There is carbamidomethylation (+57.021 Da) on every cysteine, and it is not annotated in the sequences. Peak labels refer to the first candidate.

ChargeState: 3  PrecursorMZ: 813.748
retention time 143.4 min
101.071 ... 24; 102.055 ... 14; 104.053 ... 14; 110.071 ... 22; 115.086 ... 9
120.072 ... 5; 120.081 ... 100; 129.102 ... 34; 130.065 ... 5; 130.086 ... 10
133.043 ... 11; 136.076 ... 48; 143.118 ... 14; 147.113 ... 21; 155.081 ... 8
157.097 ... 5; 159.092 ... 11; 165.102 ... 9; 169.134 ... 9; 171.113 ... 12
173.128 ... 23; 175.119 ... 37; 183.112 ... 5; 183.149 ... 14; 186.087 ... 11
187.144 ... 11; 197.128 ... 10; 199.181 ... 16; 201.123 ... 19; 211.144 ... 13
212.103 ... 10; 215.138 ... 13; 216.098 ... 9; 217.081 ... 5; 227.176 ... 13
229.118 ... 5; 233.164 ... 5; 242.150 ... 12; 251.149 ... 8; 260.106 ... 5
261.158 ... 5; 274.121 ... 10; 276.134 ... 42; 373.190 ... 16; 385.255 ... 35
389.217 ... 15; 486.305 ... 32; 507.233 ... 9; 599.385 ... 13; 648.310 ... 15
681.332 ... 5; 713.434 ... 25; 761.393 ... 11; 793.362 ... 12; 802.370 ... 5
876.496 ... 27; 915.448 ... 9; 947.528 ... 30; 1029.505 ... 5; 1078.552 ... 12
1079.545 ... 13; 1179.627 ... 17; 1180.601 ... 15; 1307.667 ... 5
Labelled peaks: 101.071 = immonium Q | 104.053 = immonium M | 120.081 = immonium F | 133.043 = immonium C(cam) | 136.076 = immonium Y | 143.118 = internal-LG-CO | 171.113 = internal-LG | 175.119 = y1 | 183.149 = internal-PL-CO | 186.087 = internal-GQ | 187.144 = internal-IT-CO | 197.128 = internal-IT-H2O | 211.144 = internal-PL | 215.138 = internal-IT | 242.150 = internal-QL | 260.106 = internal-CV | 274.121 = internal-LC | 276.134 = b2 | 373.190 = internal-LCV | 385.255 = y3 | 389.217 = b3 | 486.305 = y4 | 599.385 = y5 | 648.310 = b5 | 713.434 = y6 | 761.393 = b6 | 876.496 = y7 | 947.528 = y8 | 1078.552 = y9 | 1179.627 = y10 | 1307.667 = y11
Call: FQLCVLGQNAQTMAYNITPLR as its M+1 isotope
How sure: possible, 45%
Next best: FQLCVLGQN(deam)AQTMAYNITPLR, unlikely, 30%; FQLCVLGQ(deam)NAQTMAYNITPLR, unlikely, 15%
Protein's organism: Homo sapiens | Neutral mass: 2438.222 Da (M+1 peak)

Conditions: Sample source (organism): Homo sapiens. Recorded for this sample: strain: primary erythroid progenitor (CFU-E) cells; material: whole cell lysate; clinical group: healthy donor; treatment: unstimulated, growth factor deprived; method: label-free LC-MS/MS, Q Exactive. Peptides were produced with trypsin as the protease. Fragmentation technique: HCD.